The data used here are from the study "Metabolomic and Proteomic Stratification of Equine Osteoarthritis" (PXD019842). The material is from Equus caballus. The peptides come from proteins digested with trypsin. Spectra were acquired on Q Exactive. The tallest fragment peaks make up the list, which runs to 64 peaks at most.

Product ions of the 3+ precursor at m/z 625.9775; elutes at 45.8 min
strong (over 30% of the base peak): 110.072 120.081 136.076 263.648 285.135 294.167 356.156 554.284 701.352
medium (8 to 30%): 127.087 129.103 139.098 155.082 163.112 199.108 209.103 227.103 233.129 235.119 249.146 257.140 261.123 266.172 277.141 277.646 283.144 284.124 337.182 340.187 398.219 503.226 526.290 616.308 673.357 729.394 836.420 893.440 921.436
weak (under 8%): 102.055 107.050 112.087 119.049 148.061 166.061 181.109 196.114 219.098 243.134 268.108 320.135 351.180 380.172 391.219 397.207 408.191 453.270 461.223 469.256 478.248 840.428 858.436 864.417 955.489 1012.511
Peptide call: RHPYFYGPELLFHAE (firm, 99%)
Mods: none; Precursor mass error: +0.1 ppm; Bonds covered: 13 of 14; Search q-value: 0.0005; Species: Equus caballus; Cleavage: one end was not made by the enzyme; Residues the ladder does not order: R1-H2
Explained peaks:
136.076 Imm-Y
120.081 Imm-F
110.072 Imm-H
294.167 b2
356.156 y3
701.352 b5
554.284 b4
285.135 int FH
673.357 a5
227.103 int PE
233.129 int PY-CO
209.103 int HA
836.420 a6
155.082 int GP
127.087 int GP-CO
199.108 int PE-CO
921.436 b7
277.646 b4 2+
340.187 int PEL
526.290 a4
277.141 b2-NH3
503.226 y4
284.124 int GPE
261.123 int PY
398.219 int LFH
235.119 int HP
729.394 y6
893.440 a7
266.172 a2
616.308 y5
257.140 int FH-CO
864.417 b6
478.248 y8 2+
112.087 Imm-R-NH3
181.109 int HA-CO
351.180 b5 2+
148.061 y1
858.436 y7
219.098 y2
1012.511 y9
955.489 y8
243.134 int EL
469.256 int LFHA
453.270 int PELL
196.114 b3 2+
102.055 Imm-E
408.191 int PYF
397.207 int GPEL
840.428 y7-H2O
391.219 b3
461.223 b7 2+